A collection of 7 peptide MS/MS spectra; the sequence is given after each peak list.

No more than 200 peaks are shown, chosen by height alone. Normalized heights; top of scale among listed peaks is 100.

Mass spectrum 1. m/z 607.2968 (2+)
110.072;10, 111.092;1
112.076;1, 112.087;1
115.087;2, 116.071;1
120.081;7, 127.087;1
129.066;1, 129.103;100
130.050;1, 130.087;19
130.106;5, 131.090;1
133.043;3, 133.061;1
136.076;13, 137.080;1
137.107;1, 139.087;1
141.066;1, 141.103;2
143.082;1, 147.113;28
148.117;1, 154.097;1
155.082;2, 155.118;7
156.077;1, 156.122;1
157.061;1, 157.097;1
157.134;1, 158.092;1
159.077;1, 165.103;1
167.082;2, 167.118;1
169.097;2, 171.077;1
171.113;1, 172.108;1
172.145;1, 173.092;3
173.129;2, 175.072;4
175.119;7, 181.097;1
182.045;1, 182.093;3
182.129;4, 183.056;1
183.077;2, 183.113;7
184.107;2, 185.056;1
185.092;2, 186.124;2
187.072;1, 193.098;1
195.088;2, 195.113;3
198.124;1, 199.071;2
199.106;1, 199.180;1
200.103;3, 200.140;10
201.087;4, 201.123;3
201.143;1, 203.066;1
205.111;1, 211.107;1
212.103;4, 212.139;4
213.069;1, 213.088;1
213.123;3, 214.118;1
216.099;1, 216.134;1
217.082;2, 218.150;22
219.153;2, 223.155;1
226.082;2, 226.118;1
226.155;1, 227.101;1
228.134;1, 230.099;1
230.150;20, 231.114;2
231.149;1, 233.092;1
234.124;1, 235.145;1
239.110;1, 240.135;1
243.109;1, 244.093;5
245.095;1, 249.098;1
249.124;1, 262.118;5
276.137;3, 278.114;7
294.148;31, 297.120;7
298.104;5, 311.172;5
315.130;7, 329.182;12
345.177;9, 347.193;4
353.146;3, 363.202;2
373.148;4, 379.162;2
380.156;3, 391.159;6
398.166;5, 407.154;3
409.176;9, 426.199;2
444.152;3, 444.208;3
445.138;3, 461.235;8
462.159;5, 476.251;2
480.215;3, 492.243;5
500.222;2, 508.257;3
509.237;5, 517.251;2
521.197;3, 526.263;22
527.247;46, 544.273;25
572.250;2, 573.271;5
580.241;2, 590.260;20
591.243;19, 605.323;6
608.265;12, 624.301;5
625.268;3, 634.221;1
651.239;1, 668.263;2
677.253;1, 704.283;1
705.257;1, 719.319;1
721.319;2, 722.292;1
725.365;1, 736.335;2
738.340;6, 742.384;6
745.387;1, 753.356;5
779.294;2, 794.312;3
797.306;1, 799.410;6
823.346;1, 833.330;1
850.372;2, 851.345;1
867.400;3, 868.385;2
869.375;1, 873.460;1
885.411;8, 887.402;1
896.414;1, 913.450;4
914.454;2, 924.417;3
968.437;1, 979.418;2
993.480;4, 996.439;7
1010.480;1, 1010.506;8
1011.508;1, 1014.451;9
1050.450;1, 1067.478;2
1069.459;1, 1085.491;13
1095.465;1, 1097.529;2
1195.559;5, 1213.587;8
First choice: KAEFNYNEAK - very strong, 99%
PTMs: none
Chemical formula: C54H80N14O18
Ions assigned: [(147.113, "y1 +K"), (218.150, "y2 +A"), (347.193, "y3 +E"), (461.235, "y4 +N"), (624.301, "y5 +Y"), (738.340, "y6 +N"), (885.411, "y7 +F"), (1014.451, "y8 +E"), (1085.491, "y9 +A"), (200.140, "b2 +KA"), (329.182, "b3 +E"), (476.251, "b4 +F"), (753.356, "b6 +NY"), (867.400, "b7 +N"), (996.439, "b8 +E"), (1067.478, "b9 +A"), (129.103, "y1-H2O"), (130.087, "y1-NH3"), (201.123, "y2-NH3"), (444.208, "y4-NH3"), (721.319, "y6-NH3"), (868.385, "y7-NH3"), (182.129, "b2-H2O"), (183.113, "b2-NH3"), (311.172, "b3-H2O"), (573.271, "b5-NH3"), (736.335, "b6-NH3"), (850.372, "b7-NH3"), (979.418, "b8-NH3"), (1050.450, "b9-NH3"), (172.145, "a2"), (725.365, "a6"), (1213.587, "precursor"), (297.120, "internal NEA-H2O"), (315.130, "internal NEA"), (373.148, "internal EFN-H2O"), (391.159, "internal EFN"), (407.154, "internal YNE"), (521.197, "internal NYNE"), (120.081, "immonium F"), (136.076, "immonium Y"), (130.106, "y1-H2O M+1"), (131.090, "y1-NH3 M+1"), (137.080, "immonium Y M+1"), (148.117, "y1 M+1"), (201.143, "b2 M+1"), (219.153, "y2 M+1")]

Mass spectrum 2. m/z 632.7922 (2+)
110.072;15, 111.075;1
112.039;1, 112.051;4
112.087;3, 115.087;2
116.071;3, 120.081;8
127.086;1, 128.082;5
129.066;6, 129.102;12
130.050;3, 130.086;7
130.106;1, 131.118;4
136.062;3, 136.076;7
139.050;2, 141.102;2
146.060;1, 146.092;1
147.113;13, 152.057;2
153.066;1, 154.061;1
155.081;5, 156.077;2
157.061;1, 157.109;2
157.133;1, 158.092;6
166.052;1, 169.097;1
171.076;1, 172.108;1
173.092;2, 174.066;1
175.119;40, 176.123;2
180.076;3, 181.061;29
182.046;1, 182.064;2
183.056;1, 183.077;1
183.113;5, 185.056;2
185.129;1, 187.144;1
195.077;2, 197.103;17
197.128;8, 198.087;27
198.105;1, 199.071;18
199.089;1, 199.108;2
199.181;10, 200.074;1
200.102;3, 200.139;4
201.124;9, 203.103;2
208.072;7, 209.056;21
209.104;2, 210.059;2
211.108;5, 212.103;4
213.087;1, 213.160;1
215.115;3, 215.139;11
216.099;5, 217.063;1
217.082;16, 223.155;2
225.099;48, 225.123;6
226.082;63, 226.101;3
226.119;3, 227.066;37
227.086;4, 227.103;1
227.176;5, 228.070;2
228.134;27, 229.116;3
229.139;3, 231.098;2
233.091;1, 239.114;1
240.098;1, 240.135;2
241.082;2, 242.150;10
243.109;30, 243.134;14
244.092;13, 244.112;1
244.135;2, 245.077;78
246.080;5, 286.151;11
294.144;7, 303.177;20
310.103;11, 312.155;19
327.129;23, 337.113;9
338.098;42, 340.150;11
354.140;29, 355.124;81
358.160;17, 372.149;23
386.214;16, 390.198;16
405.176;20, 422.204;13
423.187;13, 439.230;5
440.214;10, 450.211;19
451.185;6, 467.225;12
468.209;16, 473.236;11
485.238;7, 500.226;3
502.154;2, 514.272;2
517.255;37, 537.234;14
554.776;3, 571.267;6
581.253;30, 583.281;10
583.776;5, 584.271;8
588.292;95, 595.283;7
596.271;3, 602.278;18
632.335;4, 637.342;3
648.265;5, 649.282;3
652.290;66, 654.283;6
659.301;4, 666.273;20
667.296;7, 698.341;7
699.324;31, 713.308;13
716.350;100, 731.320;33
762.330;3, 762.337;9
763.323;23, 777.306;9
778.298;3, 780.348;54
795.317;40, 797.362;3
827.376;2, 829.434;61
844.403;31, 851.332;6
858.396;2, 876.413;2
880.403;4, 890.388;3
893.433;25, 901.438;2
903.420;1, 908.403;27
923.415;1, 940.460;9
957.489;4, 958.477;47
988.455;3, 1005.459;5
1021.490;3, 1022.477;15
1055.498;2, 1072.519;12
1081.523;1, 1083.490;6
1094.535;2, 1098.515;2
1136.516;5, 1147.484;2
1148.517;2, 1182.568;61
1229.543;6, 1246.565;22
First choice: QNELQAMM[+15.9949]QR - strong, 90%; else QNELQAM[+15.9949]MQR - very weak, 10%
These differ only in where the modification sits.
PTMs: oxidation on M8
Chemical formula: C49H85N17O18S2
Ions assigned under the best match: [(175.119, "y1 +R"), (303.177, "y2 +Q"), (450.211, "y3 +M[+15.9949]"), (581.253, "y4 +M"), (652.290, "y5 +A"), (780.348, "y6 +Q"), (893.433, "y7 +L"), (1022.477, "y8 +E"), (1136.516, "y9 +N"), (243.109, "b2 +QN"), (372.149, "b3 +E"), (485.238, "b4 +L"), (157.109, "y1-H2O"), (158.092, "y1-NH3"), (286.151, "y2-NH3"), (386.214, "y3-CH4SO"), (517.255, "y4-CH4SO"), (588.292, "y5-CH4SO"), (716.350, "y6-CH4SO"), (763.323, "y6-NH3"), (829.434, "y7-CH4SO"), (876.413, "y7-NH3"), (958.477, "y8-CH4SO"), (1072.519, "y9-CH4SO"), (225.099, "b2-H2O"), (226.082, "b2-NH3"), (354.140, "b3-H2O"), (355.124, "b3-NH3"), (467.225, "b4-H2O"), (468.209, "b4-NH3"), (595.283, "b5-H2O"), (596.271, "b5-NH3"), (797.362, "b7-H2O"), (215.115, "a2"), (112.087, "immonium R-NH3"), (176.123, "y1 M+1"), (226.101, "b2-H2O M+1"), (244.112, "b2 M+1")]

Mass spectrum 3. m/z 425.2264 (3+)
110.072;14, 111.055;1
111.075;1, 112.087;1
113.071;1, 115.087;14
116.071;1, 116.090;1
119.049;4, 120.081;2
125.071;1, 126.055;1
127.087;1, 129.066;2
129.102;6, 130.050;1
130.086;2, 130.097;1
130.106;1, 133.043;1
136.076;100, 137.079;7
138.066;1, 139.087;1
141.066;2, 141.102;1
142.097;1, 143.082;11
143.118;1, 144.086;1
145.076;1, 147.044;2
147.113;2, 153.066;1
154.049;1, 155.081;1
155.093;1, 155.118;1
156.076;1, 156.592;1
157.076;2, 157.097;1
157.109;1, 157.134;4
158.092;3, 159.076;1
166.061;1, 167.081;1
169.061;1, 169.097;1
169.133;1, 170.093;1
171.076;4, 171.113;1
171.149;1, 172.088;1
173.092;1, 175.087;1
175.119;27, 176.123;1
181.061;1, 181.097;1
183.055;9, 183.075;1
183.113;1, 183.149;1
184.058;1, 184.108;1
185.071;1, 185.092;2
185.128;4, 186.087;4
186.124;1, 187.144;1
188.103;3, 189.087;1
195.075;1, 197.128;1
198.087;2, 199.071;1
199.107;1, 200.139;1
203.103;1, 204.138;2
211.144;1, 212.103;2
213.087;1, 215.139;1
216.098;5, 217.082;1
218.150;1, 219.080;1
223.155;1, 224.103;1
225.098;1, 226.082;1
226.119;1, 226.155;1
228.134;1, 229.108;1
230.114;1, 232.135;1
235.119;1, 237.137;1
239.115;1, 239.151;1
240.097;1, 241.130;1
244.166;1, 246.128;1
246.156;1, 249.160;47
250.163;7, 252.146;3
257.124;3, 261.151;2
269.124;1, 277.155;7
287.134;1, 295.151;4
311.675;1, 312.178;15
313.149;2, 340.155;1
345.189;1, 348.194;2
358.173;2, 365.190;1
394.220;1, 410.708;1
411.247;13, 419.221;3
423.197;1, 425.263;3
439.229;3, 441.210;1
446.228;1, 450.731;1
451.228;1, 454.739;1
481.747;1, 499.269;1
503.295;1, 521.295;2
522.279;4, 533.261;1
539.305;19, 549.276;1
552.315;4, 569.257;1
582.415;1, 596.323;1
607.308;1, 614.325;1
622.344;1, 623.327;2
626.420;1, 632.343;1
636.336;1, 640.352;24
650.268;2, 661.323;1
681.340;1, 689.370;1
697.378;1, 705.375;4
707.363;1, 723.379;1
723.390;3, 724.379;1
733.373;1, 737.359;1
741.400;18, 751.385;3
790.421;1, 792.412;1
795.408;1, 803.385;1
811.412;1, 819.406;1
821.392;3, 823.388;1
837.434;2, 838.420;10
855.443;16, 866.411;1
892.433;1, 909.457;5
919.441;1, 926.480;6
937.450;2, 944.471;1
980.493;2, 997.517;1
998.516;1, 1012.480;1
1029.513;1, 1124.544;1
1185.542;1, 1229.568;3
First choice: YIAANTTQVHR - very strong, 99%
PTMs: none
Chemical formula: C55H88N18O17
Ions assigned: [(175.119, "y1 +R"), (312.178, "y2 +H"), (156.592, "y2^2+"), (411.247, "y3 +V"), (539.305, "y4 +Q"), (640.352, "y5 +T"), (741.400, "y6 +T"), (855.443, "y7 +N"), (926.480, "y8 +A"), (997.517, "y9 +A"), (277.155, "b2 +YI"), (348.194, "b3 +A"), (157.109, "y1-H2O"), (158.092, "y1-NH3"), (295.151, "y2-NH3"), (394.220, "y3-NH3"), (521.295, "y4-H2O"), (522.279, "y4-NH3"), (622.344, "y5-H2O"), (623.327, "y5-NH3"), (311.675, "y5-H2O^2+"), (723.390, "y6-H2O"), (724.379, "y6-NH3"), (837.434, "y7-H2O"), (838.420, "y7-NH3"), (909.457, "y8-NH3"), (454.739, "y8-H2O^2+"), (980.493, "y9-NH3"), (249.160, "a2"), (115.087, "internal AA-CO"), (143.082, "internal AA"), (157.134, "internal IA-CO"), (185.092, "internal TT-H2O"), (185.128, "internal IA"), (186.087, "internal AN"), (188.103, "internal NT-CO"), (198.087, "internal NT-H2O"), (200.139, "internal QV-CO"), (203.103, "internal TT"), (212.103, "internal TQ-H2O"), (216.098, "internal NT"), (228.134, "internal QV"), (230.114, "internal TQ"), (237.137, "internal VH"), (257.124, "internal AAN"), (269.124, "internal ANT-H2O"), (287.134, "internal ANT"), (358.173, "internal AANT"), (110.072, "immonium H"), (112.087, "immonium R-NH3"), (136.076, "immonium Y"), (111.075, "immonium H M+1"), (116.090, "internal AA-CO M+1"), (137.079, "immonium Y M+1"), (144.086, "internal AA M+1"), (176.123, "y1 M+1"), (250.163, "a2 M+1"), (998.516, "y9 M+1")]

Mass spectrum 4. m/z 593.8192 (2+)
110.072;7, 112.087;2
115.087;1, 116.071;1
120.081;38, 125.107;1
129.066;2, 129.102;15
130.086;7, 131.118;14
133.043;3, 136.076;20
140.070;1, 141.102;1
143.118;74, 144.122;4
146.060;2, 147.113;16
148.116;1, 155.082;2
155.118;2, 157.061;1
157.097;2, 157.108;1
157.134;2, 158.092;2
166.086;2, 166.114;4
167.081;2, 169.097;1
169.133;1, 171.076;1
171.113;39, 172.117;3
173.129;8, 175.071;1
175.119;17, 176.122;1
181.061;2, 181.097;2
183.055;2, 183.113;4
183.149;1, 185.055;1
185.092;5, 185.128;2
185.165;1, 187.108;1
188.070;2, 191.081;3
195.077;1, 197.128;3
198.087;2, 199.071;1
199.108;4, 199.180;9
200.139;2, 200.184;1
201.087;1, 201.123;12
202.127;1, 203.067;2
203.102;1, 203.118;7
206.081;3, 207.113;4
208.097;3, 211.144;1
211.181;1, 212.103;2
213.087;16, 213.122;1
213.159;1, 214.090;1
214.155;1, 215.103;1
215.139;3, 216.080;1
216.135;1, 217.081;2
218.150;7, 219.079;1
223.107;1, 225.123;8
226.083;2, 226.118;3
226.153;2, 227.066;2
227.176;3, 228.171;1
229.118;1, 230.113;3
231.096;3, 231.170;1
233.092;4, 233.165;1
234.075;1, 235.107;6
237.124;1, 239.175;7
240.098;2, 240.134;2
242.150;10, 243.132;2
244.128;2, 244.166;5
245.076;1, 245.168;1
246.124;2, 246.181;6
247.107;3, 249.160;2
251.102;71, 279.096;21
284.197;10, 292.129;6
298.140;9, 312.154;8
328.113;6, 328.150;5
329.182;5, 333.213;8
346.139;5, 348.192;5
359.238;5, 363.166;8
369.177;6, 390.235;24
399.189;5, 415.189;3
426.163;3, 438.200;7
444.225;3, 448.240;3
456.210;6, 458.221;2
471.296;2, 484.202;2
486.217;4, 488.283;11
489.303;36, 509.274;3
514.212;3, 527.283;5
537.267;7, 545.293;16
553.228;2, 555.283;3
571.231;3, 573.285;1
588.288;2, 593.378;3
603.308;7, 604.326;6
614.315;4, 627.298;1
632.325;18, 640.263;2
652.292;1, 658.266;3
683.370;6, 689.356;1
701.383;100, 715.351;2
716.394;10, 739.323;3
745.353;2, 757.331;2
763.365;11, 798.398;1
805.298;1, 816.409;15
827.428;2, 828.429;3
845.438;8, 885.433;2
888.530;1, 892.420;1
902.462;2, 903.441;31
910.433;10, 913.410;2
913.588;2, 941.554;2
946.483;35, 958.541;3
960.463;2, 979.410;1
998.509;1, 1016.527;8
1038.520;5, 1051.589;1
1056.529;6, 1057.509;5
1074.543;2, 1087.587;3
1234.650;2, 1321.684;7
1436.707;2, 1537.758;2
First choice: GLLSDPDVGSVK - very strong, 99%
PTMs: none
Chemical formula: C51H87N13O19
Ions assigned: [(147.113, "y1 +K"), (246.181, "y2 +V"), (333.213, "y3 +S"), (390.235, "y4 +G"), (489.303, "y5 +V"), (604.326, "y6 +D"), (701.383, "y7 +P"), (816.409, "y8 +D"), (903.441, "y9 +S"), (1016.527, "y10 +L"), (171.113, "b2 +GL"), (284.197, "b3 +L"), (129.102, "y1-H2O"), (130.086, "y1-NH3"), (228.171, "y2-H2O"), (471.296, "y5-H2O"), (683.370, "y7-H2O"), (798.398, "y8-H2O"), (885.433, "y9-H2O"), (998.509, "y10-H2O"), (143.118, "a2"), (226.118, "internal VGS-H2O"), (244.128, "internal VGS"), (312.154, "internal PDV"), (328.113, "internal DPD"), (369.177, "internal PDVG"), (456.210, "internal PDVGS"), (144.122, "a2 M+1"), (148.116, "y1 M+1"), (172.117, "b2 M+1")]

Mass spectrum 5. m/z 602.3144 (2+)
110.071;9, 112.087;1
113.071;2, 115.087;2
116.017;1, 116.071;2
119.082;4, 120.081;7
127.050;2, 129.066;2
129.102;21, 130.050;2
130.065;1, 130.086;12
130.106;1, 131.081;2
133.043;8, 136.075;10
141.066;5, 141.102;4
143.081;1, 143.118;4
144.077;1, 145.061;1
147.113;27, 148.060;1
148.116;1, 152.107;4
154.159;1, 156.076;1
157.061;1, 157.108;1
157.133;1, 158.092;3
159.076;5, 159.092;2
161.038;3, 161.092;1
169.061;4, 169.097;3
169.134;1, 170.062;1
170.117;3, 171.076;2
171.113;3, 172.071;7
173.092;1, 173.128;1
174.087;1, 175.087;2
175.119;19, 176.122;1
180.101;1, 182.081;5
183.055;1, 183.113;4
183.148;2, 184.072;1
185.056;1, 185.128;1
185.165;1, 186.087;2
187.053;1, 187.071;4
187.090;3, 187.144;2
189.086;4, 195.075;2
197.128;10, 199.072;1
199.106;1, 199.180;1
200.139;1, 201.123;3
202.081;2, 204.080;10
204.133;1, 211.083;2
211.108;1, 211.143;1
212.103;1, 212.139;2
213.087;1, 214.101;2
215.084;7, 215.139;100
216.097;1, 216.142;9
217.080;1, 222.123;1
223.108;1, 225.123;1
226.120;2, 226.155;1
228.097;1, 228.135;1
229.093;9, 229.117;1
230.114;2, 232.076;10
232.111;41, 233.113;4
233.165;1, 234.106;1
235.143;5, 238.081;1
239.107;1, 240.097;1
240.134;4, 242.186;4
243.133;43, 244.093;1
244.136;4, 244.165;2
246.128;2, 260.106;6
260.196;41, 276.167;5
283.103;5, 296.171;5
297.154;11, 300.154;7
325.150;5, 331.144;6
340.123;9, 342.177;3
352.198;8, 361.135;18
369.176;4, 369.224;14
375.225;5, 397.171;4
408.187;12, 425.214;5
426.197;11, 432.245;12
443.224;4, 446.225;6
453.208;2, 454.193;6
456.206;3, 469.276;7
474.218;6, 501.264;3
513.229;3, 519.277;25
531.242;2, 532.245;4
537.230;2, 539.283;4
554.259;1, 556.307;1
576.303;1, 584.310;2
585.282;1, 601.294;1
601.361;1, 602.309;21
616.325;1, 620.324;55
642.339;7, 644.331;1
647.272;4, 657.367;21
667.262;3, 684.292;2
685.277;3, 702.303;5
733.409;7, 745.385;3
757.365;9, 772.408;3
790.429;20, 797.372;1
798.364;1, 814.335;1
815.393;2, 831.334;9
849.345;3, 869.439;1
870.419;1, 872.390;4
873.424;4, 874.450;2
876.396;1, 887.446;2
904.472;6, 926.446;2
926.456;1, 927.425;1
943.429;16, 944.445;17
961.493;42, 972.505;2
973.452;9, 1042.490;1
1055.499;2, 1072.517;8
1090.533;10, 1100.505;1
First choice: LEGNGITSGDIK - very strong, 99%
PTMs: none
Chemical formula: C50H86N14O20
Ions assigned: [(147.113, "y1 +K"), (260.196, "y2 +I"), (375.225, "y3 +D"), (432.245, "y4 +G"), (519.277, "y5 +S"), (620.324, "y6 +T"), (733.409, "y7 +I"), (790.429, "y8 +G"), (904.472, "y9 +N"), (961.493, "y10 +G"), (1090.533, "y11 +E"), (243.133, "b2 +LE"), (300.154, "b3 +G"), (129.102, "y1-H2O"), (130.086, "y1-NH3"), (242.186, "y2-H2O"), (501.264, "y5-H2O"), (887.446, "y9-NH3"), (1072.517, "y11-H2O"), (225.123, "b2-H2O"), (397.171, "b4-NH3"), (453.208, "b5-H2O"), (454.193, "b5-NH3"), (215.139, "a2"), (127.050, "internal SG-H2O"), (143.118, "internal GI-CO"), (144.077, "internal GN-CO"), (145.061, "internal SG"), (159.076, "internal EG-CO"), (161.092, "internal TS-CO"), (169.061, "internal EG-H2O"), (171.076, "internal TS-H2O"), (171.113, "internal GI"), (172.071, "internal GN"), (187.071, "internal EG"), (189.086, "internal TS"), (201.123, "internal DI-CO"), (229.093, "internal GNG"), (229.117, "internal DI"), (342.177, "internal GNGI"), (361.135, "internal TSGD"), (148.116, "y1 M+1"), (170.062, "internal EG-H2O M+1"), (216.142, "a2 M+1"), (244.136, "b2 M+1")]

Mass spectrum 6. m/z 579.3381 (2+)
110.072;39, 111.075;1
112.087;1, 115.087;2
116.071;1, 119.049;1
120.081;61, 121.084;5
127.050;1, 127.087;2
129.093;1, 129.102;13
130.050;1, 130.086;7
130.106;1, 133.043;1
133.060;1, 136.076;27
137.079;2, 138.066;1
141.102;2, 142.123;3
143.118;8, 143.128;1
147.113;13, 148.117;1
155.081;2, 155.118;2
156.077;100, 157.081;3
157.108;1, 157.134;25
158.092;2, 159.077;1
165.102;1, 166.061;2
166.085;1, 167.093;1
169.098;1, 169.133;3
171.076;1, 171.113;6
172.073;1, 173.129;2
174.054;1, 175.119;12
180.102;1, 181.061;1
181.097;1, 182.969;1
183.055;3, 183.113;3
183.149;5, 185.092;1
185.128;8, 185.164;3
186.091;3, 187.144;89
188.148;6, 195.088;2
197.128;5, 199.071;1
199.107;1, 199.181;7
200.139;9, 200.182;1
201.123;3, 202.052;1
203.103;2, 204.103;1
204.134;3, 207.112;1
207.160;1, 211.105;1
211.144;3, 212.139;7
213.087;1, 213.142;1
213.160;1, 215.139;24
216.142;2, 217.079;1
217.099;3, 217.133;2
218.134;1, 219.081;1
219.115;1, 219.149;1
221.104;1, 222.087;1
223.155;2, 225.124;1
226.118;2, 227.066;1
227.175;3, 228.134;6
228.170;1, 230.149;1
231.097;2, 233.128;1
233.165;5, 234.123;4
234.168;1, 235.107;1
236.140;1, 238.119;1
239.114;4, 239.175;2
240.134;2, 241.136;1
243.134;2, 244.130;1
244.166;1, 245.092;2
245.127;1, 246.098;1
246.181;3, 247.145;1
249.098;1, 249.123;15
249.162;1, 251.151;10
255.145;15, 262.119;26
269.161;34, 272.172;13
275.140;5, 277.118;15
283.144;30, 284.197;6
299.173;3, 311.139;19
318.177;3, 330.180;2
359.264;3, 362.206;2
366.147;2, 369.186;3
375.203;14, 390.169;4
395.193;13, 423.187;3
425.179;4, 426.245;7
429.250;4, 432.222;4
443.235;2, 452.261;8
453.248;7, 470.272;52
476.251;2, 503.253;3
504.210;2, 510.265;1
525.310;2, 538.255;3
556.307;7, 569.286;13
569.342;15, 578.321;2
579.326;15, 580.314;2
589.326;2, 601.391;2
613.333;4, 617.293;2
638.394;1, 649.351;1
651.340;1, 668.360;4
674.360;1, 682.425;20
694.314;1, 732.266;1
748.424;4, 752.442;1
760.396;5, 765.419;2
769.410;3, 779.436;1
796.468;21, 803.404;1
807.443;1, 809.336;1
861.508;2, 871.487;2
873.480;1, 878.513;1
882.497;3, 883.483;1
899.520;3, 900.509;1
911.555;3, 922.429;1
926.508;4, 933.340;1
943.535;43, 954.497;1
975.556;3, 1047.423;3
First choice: TIFNLVPTPR - very strong, 99%
PTMs: none
Chemical formula: C54H88N14O14
Ions assigned: [(175.119, "y1 +R"), (272.172, "y2 +P"), (470.272, "y4 +PT"), (569.342, "y5 +V"), (682.425, "y6 +L"), (796.468, "y7 +N"), (943.535, "y8 +F"), (215.139, "b2 +TI"), (362.206, "b3 +F"), (476.251, "b4 +N"), (157.108, "y1-H2O"), (158.092, "y1-NH3"), (255.145, "y2-NH3"), (452.261, "y4-H2O"), (453.248, "y4-NH3"), (779.436, "y7-NH3"), (926.508, "y8-NH3"), (197.128, "b2-H2O"), (187.144, "a2"), (375.203, "internal IFN"), (112.087, "immonium R-NH3"), (120.081, "immonium F"), (121.084, "immonium F M+1"), (188.148, "a2 M+1"), (216.142, "b2 M+1")]

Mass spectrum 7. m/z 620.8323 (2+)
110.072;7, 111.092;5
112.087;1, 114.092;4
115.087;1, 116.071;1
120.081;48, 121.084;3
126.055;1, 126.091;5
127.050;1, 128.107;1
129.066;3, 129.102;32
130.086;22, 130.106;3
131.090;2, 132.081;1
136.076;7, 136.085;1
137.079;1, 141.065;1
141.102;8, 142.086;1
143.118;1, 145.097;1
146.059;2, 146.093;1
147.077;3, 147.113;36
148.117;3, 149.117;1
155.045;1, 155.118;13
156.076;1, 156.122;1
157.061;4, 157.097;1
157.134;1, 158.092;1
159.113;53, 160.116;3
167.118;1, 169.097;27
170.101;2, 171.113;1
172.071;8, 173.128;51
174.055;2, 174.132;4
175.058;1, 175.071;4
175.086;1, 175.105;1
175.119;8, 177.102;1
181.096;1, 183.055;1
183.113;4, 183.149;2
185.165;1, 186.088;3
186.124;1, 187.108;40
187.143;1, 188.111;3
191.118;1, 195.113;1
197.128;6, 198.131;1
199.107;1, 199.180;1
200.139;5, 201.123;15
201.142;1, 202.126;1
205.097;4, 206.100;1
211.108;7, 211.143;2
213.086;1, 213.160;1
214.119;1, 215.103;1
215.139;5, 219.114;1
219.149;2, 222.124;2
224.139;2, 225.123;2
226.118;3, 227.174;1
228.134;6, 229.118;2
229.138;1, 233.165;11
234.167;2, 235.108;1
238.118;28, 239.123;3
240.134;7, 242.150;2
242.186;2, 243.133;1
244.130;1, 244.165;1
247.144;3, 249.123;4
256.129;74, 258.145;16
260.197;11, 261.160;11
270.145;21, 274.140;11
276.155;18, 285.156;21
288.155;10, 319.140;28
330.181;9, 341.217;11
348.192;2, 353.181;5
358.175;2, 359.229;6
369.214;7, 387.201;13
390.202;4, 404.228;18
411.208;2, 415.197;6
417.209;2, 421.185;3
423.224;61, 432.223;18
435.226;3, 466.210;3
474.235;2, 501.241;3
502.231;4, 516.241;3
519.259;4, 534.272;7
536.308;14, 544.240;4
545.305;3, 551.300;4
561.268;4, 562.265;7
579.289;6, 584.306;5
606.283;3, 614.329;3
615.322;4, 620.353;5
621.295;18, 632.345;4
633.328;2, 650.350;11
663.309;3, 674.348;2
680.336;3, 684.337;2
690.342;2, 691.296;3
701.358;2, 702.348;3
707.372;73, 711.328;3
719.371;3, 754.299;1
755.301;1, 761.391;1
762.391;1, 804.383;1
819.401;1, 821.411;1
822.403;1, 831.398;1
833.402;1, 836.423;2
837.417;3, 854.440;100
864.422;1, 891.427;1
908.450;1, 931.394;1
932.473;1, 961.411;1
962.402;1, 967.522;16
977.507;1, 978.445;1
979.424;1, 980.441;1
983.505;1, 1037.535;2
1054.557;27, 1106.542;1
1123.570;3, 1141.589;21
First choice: VSSLFGNIFEK - very strong, 99%
PTMs: none
Chemical formula: C58H89N13O17
Ions assigned: [(147.113, "y1 +K"), (276.155, "y2 +E"), (423.224, "y3 +F"), (536.308, "y4 +I"), (650.350, "y5 +N"), (707.372, "y6 +G"), (854.440, "y7 +F"), (967.522, "y8 +L"), (1054.557, "y9 +S"), (1141.589, "y10 +S"), (187.108, "b2 +VS"), (274.140, "b3 +S"), (129.102, "y1-H2O"), (130.086, "y1-NH3"), (258.145, "y2-H2O"), (632.345, "y5-H2O"), (633.328, "y5-NH3"), (690.342, "y6-NH3"), (836.423, "y7-H2O"), (837.417, "y7-NH3"), (1037.535, "y9-NH3"), (1123.570, "y10-H2O"), (169.097, "b2-H2O"), (256.129, "b3-H2O"), (369.214, "b4-H2O"), (159.113, "a2"), (147.077, "internal SS-CO"), (157.061, "internal SS-H2O"), (172.071, "internal GN"), (173.128, "internal SL-CO"), (175.071, "internal SS"), (177.102, "internal FG-CO"), (183.113, "internal SL-H2O"), (200.139, "internal NI-CO"), (201.123, "internal SL"), (205.097, "internal FG"), (228.134, "internal NI"), (233.165, "internal LF-CO"), (261.160, "internal LF"), (270.145, "internal SSL-H2O"), (285.156, "internal GNI"), (288.155, "internal SSL"), (319.140, "internal FGN"), (330.181, "internal SLF-H2O"), (348.192, "internal SLF"), (390.202, "internal IFE"), (432.223, "internal LFGN"), (435.226, "internal SSLF"), (120.081, "immonium F"), (121.084, "immonium F M+1"), (130.106, "y1-H2O M+1"), (131.090, "y1-NH3 M+1"), (148.117, "y1 M+1"), (160.116, "a2 M+1"), (170.101, "b2-H2O M+1"), (174.132, "internal SL-CO M+1"), (188.111, "b2 M+1"), (201.142, "internal NI-CO M+1"), (202.126, "internal SL M+1"), (206.100, "internal FG M+1"), (229.138, "internal NI M+1"), (234.167, "internal LF-CO M+1")]

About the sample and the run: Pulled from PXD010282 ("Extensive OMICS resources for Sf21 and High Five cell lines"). The study covers Spodoptera frugiperda and Trichoplusia ni. Cleavage enzyme: trypsin. The software merged each recognised isotope cluster into one peak at charge 1.